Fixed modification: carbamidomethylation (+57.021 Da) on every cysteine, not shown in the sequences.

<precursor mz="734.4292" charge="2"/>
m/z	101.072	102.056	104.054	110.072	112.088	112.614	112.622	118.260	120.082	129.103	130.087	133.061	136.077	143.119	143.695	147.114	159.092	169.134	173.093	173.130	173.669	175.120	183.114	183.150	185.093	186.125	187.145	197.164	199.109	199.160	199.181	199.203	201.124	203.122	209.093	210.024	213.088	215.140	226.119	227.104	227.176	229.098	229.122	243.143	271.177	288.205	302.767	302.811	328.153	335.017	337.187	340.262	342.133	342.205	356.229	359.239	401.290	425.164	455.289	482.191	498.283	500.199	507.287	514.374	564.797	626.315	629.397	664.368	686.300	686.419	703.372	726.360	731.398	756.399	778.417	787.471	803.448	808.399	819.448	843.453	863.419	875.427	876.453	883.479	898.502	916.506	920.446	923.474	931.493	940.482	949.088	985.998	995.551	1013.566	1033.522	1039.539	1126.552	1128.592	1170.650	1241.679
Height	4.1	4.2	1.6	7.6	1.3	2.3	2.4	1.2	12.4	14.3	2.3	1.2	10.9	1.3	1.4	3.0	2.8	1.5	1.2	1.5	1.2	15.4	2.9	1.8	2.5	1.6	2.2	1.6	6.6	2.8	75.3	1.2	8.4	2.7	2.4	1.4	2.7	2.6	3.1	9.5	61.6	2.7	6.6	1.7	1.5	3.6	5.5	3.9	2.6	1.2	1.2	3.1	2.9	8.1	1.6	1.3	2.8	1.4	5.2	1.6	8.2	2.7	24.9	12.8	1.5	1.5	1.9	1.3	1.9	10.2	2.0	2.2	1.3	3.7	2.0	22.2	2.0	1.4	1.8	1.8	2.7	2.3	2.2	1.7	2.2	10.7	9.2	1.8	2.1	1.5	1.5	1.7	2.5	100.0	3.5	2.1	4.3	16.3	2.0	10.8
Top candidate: LLLDPETGDLLLR
Estimated confidence: less likely, 35%
Not ruled out: LILDPETGDLLLR [less likely, 30%]; LLLDPETGDLILR [less likely, 30%]
Measured neutral mass: 1466.844 Da
Interpreted peaks, assuming the first: 1013.566 (y9); 199.181 (a2); 227.176 (b2); 507.287 (y9++); 787.471 (y7); 1128.592 (y10); 175.120 (y1); 514.374 (y4); 1241.679 (y11); 916.506 (y8); 686.419 (y6); 227.104 (int(PE)); 498.283 (y9-H2O++); 342.205 (int(LLD)); 199.109 (int(PE-CO)); 455.289 (b4); 102.056 (imm E); 288.205 (y2); 340.262 (b3); 342.133 (int(DPE)); 401.290 (y3); 213.088 (int(DP)); 500.199 (int(PETGD)); 328.153 (int(PET)); 185.093 (int(DP-CO)); 995.551 (y9-H2O); 209.093 (int(PE-H2O)); 898.502 (y8-H2O); 629.397 (y5); 564.797 (y10++); 271.177 (y2-NH3); 112.088 (imm R-NH3)

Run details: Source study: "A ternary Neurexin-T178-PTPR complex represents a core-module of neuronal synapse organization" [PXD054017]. The study covers Mus musculus and Rattus norvegicus. Proteins were proteolysed with trypsin. Fragmentation type: HCD.